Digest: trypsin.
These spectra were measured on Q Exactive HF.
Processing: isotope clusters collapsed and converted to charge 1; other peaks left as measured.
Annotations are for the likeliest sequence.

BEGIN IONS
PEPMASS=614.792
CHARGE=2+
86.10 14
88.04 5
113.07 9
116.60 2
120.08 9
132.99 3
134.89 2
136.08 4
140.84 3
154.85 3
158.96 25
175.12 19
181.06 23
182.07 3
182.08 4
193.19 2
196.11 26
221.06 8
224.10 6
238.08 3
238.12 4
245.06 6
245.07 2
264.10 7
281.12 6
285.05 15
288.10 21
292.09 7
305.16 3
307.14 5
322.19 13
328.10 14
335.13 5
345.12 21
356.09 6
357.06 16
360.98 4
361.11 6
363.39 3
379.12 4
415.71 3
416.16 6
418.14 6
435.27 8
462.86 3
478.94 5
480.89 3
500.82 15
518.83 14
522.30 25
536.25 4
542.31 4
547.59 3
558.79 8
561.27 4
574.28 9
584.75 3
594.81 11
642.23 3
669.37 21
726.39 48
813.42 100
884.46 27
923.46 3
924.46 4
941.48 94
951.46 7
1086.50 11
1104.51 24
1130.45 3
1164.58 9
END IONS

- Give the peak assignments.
  175.12 -> y1 +R, 322.19 -> y2 +F, 435.27 -> y3 +L, 522.30 -> y4 +S, 669.37 -> y5 +F, 726.39 -> y6 +G, 813.42 -> y7 +S, 884.46 -> y8 +A, 941.48 -> y9 +G, 288.10 -> b2 +[Delta:H(2)C(2)]-NM[Oxidation], 345.12 -> b3 +G, 416.16 -> b4 +A, 305.16 -> y2-NH3, 923.46 -> y9-H2O, 924.46 -> y9-NH3, 536.25 -> y10-NH3^2, 224.10 -> b2-CH4SO, 281.12 -> b3-CH4SO, 328.10 -> b3-NH3, 113.07 -> a1, 86.10 -> immonium L/I, 120.08 -> immonium F

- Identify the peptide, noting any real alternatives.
  [Delta:H(2)C(2)]-NM[Oxidation]GASGFSLFR - fairly high

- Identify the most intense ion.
  m/z 813.42, ion y7, the last 7 residues (SGFSLFR), charge 1+.

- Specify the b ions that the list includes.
  b2, b3 and b4.

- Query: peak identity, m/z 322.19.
  The ion observed at m/z 322.19 is y2. It represents the last 2 residues (FR), charge 1+.

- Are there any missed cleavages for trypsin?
  No missed sites.